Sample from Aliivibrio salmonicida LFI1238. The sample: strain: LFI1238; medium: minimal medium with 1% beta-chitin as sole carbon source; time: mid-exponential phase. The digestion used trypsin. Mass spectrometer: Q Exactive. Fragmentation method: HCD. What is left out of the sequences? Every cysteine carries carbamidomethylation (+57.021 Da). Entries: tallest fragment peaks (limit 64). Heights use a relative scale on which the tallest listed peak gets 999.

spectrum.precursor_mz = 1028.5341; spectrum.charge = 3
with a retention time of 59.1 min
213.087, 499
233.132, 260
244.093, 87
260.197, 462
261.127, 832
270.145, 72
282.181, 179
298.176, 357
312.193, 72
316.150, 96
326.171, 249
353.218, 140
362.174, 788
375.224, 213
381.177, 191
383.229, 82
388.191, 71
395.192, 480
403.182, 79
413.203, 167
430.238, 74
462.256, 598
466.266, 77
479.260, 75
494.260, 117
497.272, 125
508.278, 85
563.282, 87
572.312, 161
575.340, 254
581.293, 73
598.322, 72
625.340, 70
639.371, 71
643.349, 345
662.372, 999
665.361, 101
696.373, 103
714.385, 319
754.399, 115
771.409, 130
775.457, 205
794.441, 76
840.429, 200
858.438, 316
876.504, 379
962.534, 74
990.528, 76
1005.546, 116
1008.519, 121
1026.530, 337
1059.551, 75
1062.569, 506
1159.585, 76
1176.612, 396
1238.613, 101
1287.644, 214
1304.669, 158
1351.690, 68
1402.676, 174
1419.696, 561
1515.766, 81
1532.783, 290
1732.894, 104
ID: M(+15.99)ITPLAAGSPAPDISLLDQNGETISLSDLK
Confidence: 0.99
Other contenders: none found
Modified residues: oxidation on M1 | Chemical formula: C133H223N33O48S | Calculated monoisotopic mass: 3082.5744 Da | Intensity explained: 90% | Cleavages seen: 23 of 29 | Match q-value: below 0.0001 | Organism: Aliivibrio salmonicida | Observed mass: 3082.580 Da
Ion assignments: 213.087 internal PD; 233.132 a2+; 244.093 internal DQ; 260.197 y2+; 261.127 b2+; 282.181 internal PLA; 298.176 b3-CH4SO+; 312.193 internal ITP; 316.150 internal DIS; 326.171 internal PDI; 353.218 internal PLAA; 362.174 b3+; 375.224 y3+; 381.177 internal PAPD; 383.229 internal TPLA; 403.182 internal SLSD; 413.203 internal PDIS; 430.238 y8-NH3++; 462.256 y4+; 494.260 internal PAPDI; 497.272 internal PLAAGS; 572.312 b5+; 575.340 y5+; 581.293 internal PAPDIS; 625.340 b6-H2O+; 639.371 internal PDISLL; 643.349 b6+; 662.372 y6+; 696.373 b7-H2O+; 714.385 b7+; 771.409 b8+; 775.457 y7+; 794.441 b9-CH4SO+; 840.429 b9-H2O+; 858.438 b9+; 876.504 y8+; 962.534 b11-CH4SO+; 1005.546 y9+; 1008.519 b11-H2O+; 1026.530 b11+; 1062.569 y10+; 1159.585 y11-NH3+; 1176.612 y11+; 1238.613 b13+; 1287.644 y12-NH3+; 1304.669 y12+; 1351.690 b14+; 1402.676 y13-NH3+; 1419.696 y13+; 1515.766 y14-NH3+; 1532.783 y14+; 1732.894 y16+